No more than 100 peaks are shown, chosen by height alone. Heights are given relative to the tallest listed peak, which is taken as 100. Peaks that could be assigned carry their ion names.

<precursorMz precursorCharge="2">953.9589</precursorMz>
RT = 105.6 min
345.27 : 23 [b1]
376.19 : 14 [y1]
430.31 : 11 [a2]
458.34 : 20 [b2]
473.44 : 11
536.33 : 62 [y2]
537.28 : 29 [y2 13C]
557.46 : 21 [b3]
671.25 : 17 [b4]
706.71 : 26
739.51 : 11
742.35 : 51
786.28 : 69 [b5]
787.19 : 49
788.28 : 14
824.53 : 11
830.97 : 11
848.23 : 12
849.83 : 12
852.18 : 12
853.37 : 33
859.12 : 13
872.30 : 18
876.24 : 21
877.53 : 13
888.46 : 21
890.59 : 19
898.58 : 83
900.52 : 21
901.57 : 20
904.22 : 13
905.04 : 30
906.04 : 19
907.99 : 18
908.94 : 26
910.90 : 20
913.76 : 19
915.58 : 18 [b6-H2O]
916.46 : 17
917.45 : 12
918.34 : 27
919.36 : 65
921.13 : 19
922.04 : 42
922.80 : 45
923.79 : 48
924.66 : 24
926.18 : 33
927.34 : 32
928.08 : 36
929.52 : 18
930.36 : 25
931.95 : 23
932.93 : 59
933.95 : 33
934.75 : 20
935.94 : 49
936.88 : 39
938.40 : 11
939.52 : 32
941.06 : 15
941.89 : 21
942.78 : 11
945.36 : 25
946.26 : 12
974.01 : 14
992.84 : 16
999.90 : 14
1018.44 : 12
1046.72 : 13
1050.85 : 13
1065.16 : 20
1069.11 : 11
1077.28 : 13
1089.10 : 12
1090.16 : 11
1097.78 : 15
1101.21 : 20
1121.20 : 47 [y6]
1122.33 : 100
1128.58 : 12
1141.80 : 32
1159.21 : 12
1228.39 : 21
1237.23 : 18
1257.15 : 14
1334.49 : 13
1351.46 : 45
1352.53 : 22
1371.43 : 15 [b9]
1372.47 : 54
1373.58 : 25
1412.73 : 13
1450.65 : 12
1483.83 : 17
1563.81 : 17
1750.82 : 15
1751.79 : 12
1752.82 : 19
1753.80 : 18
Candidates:
1. [TMT6plex]-DLVNDFYC[Carbamidomethyl]DC[Carbamidomethyl]K[TMT6plex] [90%]
PTMs: a TMT 6/10/11-plex tag on the N-terminus, carbamidomethylation on C8, carbamidomethylation on C10 and a TMT 6/10/11-plex tag on K11
Intensity explained: 14%
Protein: Protein jagged-1 (JAG1, P78504)
Protein positions: 684-694
Neutral mass: 1905.903 Da
Stretches of unproven order: F6-D9

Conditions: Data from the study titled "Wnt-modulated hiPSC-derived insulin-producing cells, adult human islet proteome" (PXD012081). The sample originates from Homo sapiens. Conditions of this sample: run type: fraction series; material: hiPSC-derived pancreatic endocrine cells and adult pancreatic islets (mixed in TMT pool); extract: basic pH reversed-phase peptide fraction. The peptides result from digestion with trypsin. Spectra from Orbitrap Fusion, fragmentation method CID. The fragment scans are low resolution (about ±0.5 m/z).